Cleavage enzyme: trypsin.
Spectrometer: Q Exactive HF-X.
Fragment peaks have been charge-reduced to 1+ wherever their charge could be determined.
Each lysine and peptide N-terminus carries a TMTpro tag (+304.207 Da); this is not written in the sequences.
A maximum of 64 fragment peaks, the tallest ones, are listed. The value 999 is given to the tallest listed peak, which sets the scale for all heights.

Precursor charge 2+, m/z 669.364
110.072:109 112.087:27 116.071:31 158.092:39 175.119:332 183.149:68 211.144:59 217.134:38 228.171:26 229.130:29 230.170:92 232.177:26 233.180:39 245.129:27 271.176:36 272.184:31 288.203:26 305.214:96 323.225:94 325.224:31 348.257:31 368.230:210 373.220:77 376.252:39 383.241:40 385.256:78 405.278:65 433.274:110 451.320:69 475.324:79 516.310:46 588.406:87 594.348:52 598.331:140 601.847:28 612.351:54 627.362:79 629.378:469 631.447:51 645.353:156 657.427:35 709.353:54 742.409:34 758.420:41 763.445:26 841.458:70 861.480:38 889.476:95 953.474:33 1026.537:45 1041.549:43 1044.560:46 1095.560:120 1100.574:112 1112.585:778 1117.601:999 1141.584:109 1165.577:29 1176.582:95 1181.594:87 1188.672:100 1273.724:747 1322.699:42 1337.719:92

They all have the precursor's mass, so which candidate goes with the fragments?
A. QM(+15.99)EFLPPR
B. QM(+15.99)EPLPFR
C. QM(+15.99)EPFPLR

Pick C, QM(+15.99)EPFPLR. b and y ion matches: 5 for A, 5 for B and 8 for C.

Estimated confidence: 99%
Assigned peaks: 629.378 -> y5; 175.119 -> y1; 368.230 -> y3-NH3; 645.353 -> b3-CH4SO; 433.274 -> b1; 305.214 -> tag ion; 889.476 -> b5-CH4SO; 1337.719 -> precursor; 385.256 -> y3; 841.458 -> y7-CH4SO; 405.278 -> a1; 709.353 -> b3; 612.351 -> y5-NH3; 516.310 -> b2-CH4SO; 758.420 -> y6; 158.092 -> y1-NH3; 271.176 -> y2-NH3; 742.409 -> b4-CH4SO; 953.474 -> b5; 112.087 -> imm R-NH3; 288.203 -> y2